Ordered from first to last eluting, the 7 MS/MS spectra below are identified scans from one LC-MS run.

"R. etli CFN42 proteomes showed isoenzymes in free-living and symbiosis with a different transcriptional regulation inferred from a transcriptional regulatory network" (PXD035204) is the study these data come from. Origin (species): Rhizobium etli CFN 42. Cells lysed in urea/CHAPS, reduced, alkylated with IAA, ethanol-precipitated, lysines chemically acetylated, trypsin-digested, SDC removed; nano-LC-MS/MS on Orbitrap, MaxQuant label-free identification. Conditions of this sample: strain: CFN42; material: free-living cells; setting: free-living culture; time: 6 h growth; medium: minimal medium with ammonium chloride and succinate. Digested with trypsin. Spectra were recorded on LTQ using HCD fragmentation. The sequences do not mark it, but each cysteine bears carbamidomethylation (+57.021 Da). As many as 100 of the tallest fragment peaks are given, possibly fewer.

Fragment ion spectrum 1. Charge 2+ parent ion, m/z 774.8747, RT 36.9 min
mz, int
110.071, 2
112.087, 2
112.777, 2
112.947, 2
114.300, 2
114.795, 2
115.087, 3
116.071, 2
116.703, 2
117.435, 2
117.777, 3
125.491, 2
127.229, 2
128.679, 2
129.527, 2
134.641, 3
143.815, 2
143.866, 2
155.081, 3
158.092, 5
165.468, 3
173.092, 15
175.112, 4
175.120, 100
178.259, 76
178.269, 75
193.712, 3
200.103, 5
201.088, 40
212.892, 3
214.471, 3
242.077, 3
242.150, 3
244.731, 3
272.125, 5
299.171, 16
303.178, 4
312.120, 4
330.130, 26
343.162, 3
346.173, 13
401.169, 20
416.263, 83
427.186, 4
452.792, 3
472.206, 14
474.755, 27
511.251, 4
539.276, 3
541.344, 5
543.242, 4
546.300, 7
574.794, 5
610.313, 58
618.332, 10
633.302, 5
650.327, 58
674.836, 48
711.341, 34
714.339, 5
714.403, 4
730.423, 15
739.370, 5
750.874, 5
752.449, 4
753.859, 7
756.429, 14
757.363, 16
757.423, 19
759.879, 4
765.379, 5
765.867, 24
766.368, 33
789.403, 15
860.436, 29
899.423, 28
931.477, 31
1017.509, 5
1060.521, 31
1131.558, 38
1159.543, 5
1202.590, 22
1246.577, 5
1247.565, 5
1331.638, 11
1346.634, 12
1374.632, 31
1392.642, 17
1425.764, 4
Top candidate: AQ(+0.98)EAAEAARPYSQR
ID confidence: near certain
Assignments: Imm-R-NH3 112.087, y1-NH3 158.092, a2 173.092, y1 175.120, b2 201.088, EAA internal 272.125, y2 303.178, b3-H2O 312.120, b3 330.130, AAEA internal 343.162, b4 401.169, b5 472.206, y8^2 474.755, y9^2 539.276, y10^2 574.794, y11^2 610.313, y5-NH3 633.302, y5 650.327, y12^2 674.836, precursor-H2O^2 765.867, precursor-NH3^2 766.368, y6-NH3 789.403, y7-NH3 860.436, b9 899.423, y8-NH3 931.477, y9-NH3 1060.521, y10-NH3 1131.558, b11 1159.543, y11-NH3 1202.590, b12 1246.577, y12-NH3 1331.638, a13 1346.634, b13 1374.632

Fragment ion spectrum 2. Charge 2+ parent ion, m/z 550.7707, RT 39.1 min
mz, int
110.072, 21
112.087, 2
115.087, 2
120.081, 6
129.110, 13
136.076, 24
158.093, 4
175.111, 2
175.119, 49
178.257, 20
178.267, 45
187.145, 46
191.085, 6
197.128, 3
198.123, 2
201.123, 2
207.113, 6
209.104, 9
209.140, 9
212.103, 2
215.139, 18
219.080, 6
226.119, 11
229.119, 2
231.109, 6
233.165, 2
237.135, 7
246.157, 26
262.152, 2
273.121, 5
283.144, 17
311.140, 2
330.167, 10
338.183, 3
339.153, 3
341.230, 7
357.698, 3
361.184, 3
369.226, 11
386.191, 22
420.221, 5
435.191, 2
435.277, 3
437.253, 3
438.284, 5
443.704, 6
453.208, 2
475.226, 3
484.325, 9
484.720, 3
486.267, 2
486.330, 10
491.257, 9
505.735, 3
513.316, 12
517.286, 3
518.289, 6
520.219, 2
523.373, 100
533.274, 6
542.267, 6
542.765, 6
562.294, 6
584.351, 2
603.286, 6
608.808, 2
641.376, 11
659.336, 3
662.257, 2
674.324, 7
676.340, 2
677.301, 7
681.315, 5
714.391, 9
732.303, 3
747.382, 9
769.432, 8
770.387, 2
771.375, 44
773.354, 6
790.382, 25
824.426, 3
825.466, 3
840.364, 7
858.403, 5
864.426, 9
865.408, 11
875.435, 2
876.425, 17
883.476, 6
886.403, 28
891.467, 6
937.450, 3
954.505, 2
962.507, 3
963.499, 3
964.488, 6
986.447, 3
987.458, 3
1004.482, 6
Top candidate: TLDPAQNN(+0.98)AR
ID confidence: very likely
Assignments: Imm-R-NH3 112.087, y1-NH3 158.093, y1 175.119, a2 187.145, b2-H2O 197.128, b2 215.139, y2 246.157, b3 330.167, y3 361.184, y7^2 386.191, y8-NH3^2 435.191, y8^2 443.704, y4 475.226, y5 603.286, y6 674.324, y7 771.375, y8 886.403

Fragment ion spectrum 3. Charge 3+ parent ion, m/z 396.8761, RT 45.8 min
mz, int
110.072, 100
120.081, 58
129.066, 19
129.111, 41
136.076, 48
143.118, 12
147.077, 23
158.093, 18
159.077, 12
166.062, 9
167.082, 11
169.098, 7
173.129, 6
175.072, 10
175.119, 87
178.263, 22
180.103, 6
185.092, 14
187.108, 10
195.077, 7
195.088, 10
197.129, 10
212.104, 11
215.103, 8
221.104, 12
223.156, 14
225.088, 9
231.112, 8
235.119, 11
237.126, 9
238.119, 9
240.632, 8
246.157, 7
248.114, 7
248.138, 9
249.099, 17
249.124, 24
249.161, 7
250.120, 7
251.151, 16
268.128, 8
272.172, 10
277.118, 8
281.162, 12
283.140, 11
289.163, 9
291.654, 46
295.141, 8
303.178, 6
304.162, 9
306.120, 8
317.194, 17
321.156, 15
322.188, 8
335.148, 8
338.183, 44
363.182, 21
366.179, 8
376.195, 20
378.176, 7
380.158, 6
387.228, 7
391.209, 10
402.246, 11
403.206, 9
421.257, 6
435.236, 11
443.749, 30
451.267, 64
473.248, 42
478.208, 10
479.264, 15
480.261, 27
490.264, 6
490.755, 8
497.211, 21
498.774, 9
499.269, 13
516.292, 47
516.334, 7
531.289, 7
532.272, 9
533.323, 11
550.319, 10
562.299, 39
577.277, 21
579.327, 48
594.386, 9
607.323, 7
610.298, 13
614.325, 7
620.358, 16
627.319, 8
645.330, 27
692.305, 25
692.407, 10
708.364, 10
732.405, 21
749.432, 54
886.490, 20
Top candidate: SSQHGIQLYR
ID confidence: near certain
Assignments: Imm-H 110.072, Imm-Y 136.076, a2 147.077, y1-NH3 158.093, b2 175.072, y1 175.119, y2-NH3 321.156, y2 338.183, y7-NH3^2 435.236, y7^2 443.749, y3 451.267, b5 497.211, y8-NH3^2 499.269, y4-NH3 562.299, y4 579.327, b6 610.298, y5 692.407, y6-NH3 732.405, y6 749.432, y7 886.490

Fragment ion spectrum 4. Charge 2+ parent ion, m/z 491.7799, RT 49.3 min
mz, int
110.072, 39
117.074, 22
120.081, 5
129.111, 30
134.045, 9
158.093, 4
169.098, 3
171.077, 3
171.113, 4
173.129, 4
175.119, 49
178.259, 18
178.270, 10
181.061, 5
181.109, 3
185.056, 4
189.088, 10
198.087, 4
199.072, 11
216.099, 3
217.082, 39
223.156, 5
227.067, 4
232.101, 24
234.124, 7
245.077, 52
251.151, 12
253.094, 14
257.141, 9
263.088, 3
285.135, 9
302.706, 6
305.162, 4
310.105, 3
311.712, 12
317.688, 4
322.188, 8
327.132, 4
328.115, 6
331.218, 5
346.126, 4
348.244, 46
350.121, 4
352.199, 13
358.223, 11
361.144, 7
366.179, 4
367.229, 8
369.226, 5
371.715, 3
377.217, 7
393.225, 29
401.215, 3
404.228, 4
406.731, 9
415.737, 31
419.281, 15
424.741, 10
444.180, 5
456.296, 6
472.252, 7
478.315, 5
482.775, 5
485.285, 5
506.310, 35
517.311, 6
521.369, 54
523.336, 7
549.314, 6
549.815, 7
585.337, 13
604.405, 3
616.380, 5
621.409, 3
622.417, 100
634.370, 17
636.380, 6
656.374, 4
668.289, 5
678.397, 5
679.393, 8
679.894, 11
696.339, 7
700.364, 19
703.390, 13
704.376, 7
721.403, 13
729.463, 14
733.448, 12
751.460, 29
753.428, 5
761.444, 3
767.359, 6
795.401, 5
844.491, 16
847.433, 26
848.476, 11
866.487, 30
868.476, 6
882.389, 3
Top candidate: HDLVLGATR via the M+1 peak
ID confidence: very likely
Assignments: Imm-H 110.072, y1-NH3 158.093, y1 175.119, b2 253.094, b3 366.179, y4 404.228, y5 517.311, y6 616.380, y7 729.463, y8 844.491

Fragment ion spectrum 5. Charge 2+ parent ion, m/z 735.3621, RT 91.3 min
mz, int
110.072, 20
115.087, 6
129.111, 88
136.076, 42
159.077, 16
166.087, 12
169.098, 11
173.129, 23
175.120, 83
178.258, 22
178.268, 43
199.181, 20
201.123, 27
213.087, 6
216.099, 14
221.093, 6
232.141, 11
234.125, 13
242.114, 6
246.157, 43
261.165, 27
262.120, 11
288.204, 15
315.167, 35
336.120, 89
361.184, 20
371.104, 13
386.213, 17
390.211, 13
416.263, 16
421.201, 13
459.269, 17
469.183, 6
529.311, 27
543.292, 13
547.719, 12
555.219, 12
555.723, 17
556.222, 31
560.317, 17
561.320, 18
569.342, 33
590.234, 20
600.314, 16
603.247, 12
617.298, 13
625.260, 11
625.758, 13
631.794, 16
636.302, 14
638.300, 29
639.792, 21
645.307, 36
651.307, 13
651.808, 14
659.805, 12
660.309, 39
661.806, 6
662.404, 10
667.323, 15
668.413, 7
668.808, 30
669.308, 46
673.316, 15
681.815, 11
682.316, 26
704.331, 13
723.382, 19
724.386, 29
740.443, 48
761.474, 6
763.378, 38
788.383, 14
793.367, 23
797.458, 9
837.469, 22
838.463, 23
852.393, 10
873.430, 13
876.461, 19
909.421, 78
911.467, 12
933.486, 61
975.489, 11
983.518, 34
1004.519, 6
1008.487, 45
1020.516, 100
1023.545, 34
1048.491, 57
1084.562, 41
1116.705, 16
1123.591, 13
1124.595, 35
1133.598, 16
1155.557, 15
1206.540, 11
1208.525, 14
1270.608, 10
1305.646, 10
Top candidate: SINFVGNNAYSAGR
ID confidence: near certain
Assignments: Imm-Y 136.076, a2 173.129, y1 175.120, b2 201.123, y2 232.141, b3 315.167, y4 390.211, b5-H2O 543.292, b6-H2O 600.314, y8 852.393, y9 909.421, y10 1008.487, y11 1155.557

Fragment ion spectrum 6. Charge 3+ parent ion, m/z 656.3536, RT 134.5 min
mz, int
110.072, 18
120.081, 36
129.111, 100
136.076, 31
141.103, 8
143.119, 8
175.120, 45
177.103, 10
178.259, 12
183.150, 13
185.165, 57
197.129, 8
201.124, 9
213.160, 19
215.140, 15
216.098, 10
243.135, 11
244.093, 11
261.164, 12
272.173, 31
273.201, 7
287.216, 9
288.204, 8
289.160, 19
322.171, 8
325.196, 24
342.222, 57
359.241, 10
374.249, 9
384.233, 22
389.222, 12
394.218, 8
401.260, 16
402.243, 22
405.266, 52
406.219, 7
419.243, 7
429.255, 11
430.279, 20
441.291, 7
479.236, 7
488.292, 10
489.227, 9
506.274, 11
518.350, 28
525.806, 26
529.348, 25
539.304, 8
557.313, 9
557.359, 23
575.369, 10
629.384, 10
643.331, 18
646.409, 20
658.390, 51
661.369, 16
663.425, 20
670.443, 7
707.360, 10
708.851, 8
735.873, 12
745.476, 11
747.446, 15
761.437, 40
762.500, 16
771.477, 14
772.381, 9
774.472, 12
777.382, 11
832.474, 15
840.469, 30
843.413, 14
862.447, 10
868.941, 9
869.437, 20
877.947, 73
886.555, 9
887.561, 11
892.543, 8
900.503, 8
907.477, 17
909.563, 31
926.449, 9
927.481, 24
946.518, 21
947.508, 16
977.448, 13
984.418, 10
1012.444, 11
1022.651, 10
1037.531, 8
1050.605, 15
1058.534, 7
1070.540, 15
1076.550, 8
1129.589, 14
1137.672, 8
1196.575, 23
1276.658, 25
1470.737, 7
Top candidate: IVGNIGHFDNEIEVAALR
ID confidence: near certain
Assignments: Imm-H 110.072, Imm-F 120.081, y1 175.120, a2 185.165, b2 213.160, y2 288.204, y3 359.241, y4 430.279, y5 529.348, y6 658.390, y12^2 707.360, y13^2 735.873, y7 771.477, y16-H2O^2 868.941, y16-NH3^2 869.437, y16^2 877.947, y17^2 927.481, y10 1129.589, b11 1196.575, y11 1276.658, y13 1470.737

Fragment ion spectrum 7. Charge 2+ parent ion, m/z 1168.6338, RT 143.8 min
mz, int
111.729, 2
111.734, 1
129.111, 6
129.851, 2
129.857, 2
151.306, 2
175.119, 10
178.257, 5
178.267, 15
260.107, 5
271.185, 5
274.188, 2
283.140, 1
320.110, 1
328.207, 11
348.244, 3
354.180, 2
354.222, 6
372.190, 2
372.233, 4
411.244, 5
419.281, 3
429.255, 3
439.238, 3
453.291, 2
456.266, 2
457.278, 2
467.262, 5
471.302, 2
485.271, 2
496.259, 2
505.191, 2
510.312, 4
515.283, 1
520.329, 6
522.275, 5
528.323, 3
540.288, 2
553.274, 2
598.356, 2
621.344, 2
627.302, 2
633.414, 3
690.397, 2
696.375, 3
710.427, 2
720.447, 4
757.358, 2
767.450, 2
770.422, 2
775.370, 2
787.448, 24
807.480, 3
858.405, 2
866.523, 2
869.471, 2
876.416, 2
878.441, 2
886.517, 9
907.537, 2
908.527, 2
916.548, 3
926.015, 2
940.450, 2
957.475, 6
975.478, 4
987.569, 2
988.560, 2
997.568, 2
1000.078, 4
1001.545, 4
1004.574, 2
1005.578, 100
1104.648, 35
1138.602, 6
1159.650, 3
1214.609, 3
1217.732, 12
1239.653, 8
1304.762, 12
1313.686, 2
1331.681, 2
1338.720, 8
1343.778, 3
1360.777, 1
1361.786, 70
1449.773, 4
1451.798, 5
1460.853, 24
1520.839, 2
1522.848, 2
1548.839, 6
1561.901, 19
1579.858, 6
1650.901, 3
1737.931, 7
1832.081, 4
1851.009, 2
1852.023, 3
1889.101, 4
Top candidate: IGAGSVISAGAIVTHDVPPGVVYR via the M+1 peak
ID confidence: very likely
Assignments: y1 175.119, a6 457.278, b6-H2O 467.262, b6 485.271, b7 598.356, y6 690.397, y7-NH3 770.422, y7 787.448, y17^2 869.471, y8 886.517, y18^2 926.015, b12 997.568, y9 1001.545, y10 1138.602, y11 1239.653, y12 1338.720, b16 1449.773, y13 1451.798, a17 1520.839, y14 1522.848, b17 1548.839, y15 1579.858, y16 1650.901, y17 1737.931, y18 1851.009, y18 isotope 1852.023